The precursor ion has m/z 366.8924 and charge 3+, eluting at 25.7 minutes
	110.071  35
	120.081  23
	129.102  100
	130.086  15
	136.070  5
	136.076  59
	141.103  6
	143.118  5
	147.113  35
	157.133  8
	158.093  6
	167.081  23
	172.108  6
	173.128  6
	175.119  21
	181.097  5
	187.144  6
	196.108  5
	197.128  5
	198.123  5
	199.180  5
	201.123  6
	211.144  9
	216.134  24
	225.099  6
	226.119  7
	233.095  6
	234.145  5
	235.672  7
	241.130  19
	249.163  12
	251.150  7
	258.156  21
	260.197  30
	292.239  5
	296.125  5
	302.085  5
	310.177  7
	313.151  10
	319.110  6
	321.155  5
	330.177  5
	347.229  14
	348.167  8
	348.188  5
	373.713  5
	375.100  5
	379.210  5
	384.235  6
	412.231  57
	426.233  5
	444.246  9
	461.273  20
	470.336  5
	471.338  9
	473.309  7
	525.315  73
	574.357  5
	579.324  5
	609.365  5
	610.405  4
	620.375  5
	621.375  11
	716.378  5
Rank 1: TRPGLLNSKL
Probability correct: 0.99
Other contenders: -
Modifications: none; Molecular formula: C48H87N15O14; Error: -0.3 ppm; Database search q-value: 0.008; Neutral mass: 1097.655 Da
Peaks accounted for: 260.20 is y2, 347.23 is y3, 461.27 is y4, 574.36 is y5, 258.16 is b2, 412.23 is b4, 525.32 is b5, 444.25 is y4-NH3, 241.13 is b2-NH3, 621.38 is b6-NH3, 384.24 is a4, 330.18 is int. NSK

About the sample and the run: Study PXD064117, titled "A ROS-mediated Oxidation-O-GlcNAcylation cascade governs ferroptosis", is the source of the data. The specimen is from Homo sapiens. Conditions of this sample: material: gel band of OGT protein; extract: SDS-PAGE in-gel trypsin digest. Enzymatic digestion was performed using trypsin. Precursors were fragmented using HCD; instrument: Orbitrap Fusion Lumos.